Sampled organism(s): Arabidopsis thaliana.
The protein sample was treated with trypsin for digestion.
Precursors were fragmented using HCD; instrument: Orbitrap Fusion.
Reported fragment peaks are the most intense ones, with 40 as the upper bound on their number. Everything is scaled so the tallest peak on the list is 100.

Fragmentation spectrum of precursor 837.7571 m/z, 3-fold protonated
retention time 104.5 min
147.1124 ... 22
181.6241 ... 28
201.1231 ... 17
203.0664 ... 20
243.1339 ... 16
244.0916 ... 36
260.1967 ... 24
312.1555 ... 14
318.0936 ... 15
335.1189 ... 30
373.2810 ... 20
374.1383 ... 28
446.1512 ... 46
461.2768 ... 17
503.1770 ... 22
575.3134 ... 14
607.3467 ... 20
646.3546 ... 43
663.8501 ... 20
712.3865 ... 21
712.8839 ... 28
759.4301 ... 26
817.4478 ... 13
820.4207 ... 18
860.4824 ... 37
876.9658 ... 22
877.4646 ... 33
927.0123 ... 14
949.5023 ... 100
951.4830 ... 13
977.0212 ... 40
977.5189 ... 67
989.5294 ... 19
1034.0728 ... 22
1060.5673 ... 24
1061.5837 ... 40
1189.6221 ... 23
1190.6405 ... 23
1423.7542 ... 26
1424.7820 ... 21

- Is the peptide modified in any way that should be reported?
  No modification to report.

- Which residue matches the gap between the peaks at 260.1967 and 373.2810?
  Gap of 113.0843 observed, consistent with residue mass 113.0841 for leucine or isoleucine (L/I).

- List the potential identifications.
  {"SDDQITVIESPHQSDLMIELIK": 0.99}

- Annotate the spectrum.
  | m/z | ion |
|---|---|
| 147.1124 | y1 |
| 203.0664 | b2 |
| 260.1967 | y2 |
| 318.0936 | b3 |
| 373.2810 | y3 |
| 446.1512 | b4 |
| 663.8501 | y11++ |
| 712.3865 | y12++ |
| 712.8839 | y12++ M+1 |
| 820.4207 | y14++ |
| 876.9658 | y15++ |
| 877.4646 | y15++ M+1 |
| 977.0212 | y17++ |
| 977.5189 | y17++ M+1 |
| 1061.5837 | y9 |
| 1423.7542 | y12 |

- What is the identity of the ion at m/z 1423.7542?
  The peak at m/z 1423.7542 is assigned to y12, which represents the last 12 residues (PHQSDLMIELIK), charge 1+.

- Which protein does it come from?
  Methionine S-methyltransferase (MMT1, Q9LTB2), residues 498 to 519 (other genes whose proteins hold it: 2).